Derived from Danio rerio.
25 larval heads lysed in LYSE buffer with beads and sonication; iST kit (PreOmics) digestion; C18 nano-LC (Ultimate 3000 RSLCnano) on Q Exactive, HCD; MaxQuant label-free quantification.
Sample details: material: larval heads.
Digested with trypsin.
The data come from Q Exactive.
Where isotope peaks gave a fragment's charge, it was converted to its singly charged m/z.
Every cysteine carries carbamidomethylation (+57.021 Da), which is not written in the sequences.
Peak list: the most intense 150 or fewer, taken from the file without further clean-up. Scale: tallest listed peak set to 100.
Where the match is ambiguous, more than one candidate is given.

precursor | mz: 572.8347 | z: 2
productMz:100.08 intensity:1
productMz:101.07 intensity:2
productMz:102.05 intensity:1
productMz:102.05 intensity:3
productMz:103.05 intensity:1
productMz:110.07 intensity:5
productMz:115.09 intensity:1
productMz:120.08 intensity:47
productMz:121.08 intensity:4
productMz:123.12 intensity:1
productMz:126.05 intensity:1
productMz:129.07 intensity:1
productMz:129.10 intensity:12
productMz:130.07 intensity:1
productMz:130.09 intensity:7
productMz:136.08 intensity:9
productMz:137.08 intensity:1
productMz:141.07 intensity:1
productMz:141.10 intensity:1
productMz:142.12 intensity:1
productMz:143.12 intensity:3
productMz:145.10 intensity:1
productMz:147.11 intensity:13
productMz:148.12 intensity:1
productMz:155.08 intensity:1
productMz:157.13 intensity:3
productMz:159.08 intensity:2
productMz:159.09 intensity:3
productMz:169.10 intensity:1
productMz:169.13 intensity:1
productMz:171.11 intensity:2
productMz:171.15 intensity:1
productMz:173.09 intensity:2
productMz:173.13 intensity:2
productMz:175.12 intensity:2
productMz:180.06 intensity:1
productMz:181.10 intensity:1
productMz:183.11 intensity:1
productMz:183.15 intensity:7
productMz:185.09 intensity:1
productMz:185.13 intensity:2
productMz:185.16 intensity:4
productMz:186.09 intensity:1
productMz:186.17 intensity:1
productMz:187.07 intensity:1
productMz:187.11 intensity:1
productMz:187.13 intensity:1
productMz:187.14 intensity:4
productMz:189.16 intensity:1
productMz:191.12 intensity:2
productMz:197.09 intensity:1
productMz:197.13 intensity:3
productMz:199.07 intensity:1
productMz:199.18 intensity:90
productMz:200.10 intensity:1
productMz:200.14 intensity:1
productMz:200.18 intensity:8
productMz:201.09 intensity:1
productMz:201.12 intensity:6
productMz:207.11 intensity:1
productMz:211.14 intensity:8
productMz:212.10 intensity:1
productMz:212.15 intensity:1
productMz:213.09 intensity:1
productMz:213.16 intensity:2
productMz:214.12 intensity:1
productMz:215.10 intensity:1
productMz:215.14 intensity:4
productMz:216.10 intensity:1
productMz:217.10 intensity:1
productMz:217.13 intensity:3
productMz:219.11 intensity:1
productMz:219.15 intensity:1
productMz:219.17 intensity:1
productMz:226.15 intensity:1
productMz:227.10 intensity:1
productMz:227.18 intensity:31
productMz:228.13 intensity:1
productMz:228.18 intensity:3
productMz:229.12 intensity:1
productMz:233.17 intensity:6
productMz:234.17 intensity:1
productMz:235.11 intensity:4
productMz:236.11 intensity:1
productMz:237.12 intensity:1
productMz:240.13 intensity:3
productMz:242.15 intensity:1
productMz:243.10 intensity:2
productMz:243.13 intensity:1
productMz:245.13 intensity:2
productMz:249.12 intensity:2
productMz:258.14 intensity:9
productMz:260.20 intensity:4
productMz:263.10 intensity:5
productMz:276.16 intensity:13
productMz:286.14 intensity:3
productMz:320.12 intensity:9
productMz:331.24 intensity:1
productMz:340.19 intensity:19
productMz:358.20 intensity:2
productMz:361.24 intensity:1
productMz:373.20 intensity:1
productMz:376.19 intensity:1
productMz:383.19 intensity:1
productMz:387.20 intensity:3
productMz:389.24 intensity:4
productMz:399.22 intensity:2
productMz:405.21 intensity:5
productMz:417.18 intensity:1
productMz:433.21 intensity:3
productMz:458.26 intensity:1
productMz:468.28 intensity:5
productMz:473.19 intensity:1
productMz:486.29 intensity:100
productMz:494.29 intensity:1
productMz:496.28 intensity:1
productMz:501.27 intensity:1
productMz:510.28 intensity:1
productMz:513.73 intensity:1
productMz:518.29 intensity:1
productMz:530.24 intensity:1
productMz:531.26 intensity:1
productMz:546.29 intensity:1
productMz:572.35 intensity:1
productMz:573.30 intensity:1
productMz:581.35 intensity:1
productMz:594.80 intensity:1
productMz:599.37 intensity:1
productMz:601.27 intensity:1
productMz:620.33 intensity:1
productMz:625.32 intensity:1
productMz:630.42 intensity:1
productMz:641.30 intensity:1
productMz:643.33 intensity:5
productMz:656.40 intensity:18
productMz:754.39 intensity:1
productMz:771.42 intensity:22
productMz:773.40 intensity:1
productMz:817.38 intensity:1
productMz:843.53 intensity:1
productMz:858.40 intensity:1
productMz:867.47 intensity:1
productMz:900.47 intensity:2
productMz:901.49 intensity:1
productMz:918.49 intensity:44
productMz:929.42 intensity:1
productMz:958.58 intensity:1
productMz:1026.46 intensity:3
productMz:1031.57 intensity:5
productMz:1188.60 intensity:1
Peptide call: LLFDGIPLEK (prob. 0.99)
Formula: C55H89N11O15
Monoisotopic mass: 1143.6540 Da
Intensity explained: 76%
Backbone bonds with an ion: 9 of 9
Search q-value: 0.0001
Taxon: Danio rerio
Neutral mass: 1143.655 Da
Peak labels: 147.11 y1, 276.16 y2, 389.24 y3, 486.29 y4, 599.37 y5, 656.40 y6, 771.42 y7, 918.49 y8, 1031.57 y9, 227.18 b2, 546.29 b5, 129.10 y1-H2O, 130.09 y1-NH3, 258.14 y2-H2O, 468.28 y4-H2O, 754.39 y7-NH3, 900.47 y8-H2O, 199.18 a2, 518.29 a5, 143.12 int GI-CO, 171.11 int GI, 183.15 int IP-CO, 211.14 int IP, 215.14 int LE-CO, 235.11 int FD-CO, 243.13 int LE, 263.10 int FD, 286.14 int DGI, 320.12 int FDG, 340.19 int PLE, 376.19 int LFD, 383.19 int DGIP, 433.21 int LFDG, 102.05 imm E, 120.08 imm F, 121.08 imm F iso1, 148.12 y1 iso1, 200.18 a2 iso1, 212.15 int IP iso1, 228.18 b2 iso1, 236.11 int FD-CO iso1